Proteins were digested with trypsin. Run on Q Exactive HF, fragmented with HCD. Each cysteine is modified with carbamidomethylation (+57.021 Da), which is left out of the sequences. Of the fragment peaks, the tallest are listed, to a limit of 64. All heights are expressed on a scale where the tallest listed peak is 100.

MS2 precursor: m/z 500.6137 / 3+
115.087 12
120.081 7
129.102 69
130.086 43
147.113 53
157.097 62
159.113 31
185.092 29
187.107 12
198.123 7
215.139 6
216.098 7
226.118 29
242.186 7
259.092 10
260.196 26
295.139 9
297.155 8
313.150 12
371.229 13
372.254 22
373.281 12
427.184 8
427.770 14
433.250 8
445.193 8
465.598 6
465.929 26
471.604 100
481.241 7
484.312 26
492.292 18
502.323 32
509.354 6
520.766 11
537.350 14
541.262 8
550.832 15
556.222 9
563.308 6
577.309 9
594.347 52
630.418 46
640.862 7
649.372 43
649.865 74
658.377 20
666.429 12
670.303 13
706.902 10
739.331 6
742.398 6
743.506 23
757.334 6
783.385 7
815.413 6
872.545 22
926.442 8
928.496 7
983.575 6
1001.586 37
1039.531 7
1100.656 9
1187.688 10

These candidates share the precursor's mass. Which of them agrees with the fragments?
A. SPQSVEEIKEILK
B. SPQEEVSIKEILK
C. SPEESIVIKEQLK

Answer: A (SPQSVEEIKEILK). Looking at matched b and y ions, we get 18 for A, 15 for B and 5 for C.

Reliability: 99%
Identified fragments:
| m/z | ion |
|---|---|
| 129.102 | y1-H2O |
| 130.086 | y1-NH3 |
| 147.113 | y1 |
| 157.097 | a2 |
| 159.113 | int. SV-CO |
| 185.092 | b2 |
| 187.107 | int. SV |
| 198.123 | int. PQ-CO |
| 216.098 | int. QS |
| 226.118 | int. PQ |
| 242.186 | y2-H2O |
| 259.092 | int. EE |
| 260.196 | y2 |
| 295.139 | b3-H2O |
| 313.150 | b3 |
| 371.229 | int. EIK |
| 372.254 | y6^2 |
| 373.281 | y3 |
| 427.770 | y7-H2O^2 |
| 445.193 | int. SVEE |
| 471.604 | y12^3 |
| 481.241 | b5-H2O |
| 484.312 | y4-H2O |
| 492.292 | y8-H2O^2 |
| 502.323 | y4 |
| 541.262 | int. PQSVE |
| 550.832 | y9^2 |
| 594.347 | y10^2 |
| 630.418 | y5 |
| 649.372 | y11-H2O^2 |
| 649.865 | y11-NH3^2 |
| 658.377 | y11^2 |
| 670.303 | int. PQSVEE |
| 706.902 | y12^2 |
| 739.331 | b7-H2O |
| 743.506 | y6 |
| 757.334 | b7 |
| 872.545 | y7 |
| 983.575 | y8-H2O |
| 1001.586 | y8 |
| 1100.656 | y9 |
| 1187.688 | y10 |